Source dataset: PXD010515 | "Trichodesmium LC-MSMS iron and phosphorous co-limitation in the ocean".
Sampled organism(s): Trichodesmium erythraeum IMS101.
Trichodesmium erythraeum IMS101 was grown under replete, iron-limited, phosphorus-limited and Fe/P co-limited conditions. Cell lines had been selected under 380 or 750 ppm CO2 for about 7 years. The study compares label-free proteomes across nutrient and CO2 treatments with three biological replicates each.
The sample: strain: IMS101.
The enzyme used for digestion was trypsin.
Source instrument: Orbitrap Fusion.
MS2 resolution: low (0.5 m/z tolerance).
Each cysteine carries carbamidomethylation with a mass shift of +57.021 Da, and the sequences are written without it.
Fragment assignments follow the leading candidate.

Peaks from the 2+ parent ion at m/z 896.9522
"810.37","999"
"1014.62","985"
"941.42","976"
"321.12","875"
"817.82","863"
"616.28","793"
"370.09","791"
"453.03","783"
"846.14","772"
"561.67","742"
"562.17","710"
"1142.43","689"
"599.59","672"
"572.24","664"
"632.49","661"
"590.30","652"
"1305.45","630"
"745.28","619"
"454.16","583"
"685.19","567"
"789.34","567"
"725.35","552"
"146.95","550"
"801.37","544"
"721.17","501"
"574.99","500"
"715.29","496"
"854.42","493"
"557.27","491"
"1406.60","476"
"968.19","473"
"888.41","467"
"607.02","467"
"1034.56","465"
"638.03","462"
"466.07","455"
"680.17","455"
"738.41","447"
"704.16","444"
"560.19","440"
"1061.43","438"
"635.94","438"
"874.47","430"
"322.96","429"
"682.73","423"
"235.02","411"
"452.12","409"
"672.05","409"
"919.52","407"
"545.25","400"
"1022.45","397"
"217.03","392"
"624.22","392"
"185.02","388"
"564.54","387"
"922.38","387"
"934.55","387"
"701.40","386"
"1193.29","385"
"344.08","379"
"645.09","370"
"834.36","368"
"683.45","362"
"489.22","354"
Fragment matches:
ion	m/z
y1 +K	146.95
y3 +SS	321.12
y5 +QL	562.17
y7 +YE	854.42
y8 +S	941.42
y14^2	789.34
b5	489.22
b4-H2O	370.09
Match: KSATTYTVSYEQLSSK (near certain)
Monoisotopic mass: 1791.8891 Da
Mass error: +0.4 ppm
Share of listed intensity explained: 15%
Cleavages seen: 7 of 15
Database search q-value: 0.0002
From protein: Phycobilisome linker polypeptide (Tery_4105, Q10XB1)
Taxon: Trichodesmium erythraeum
Measured neutral mass: 1791.890 Da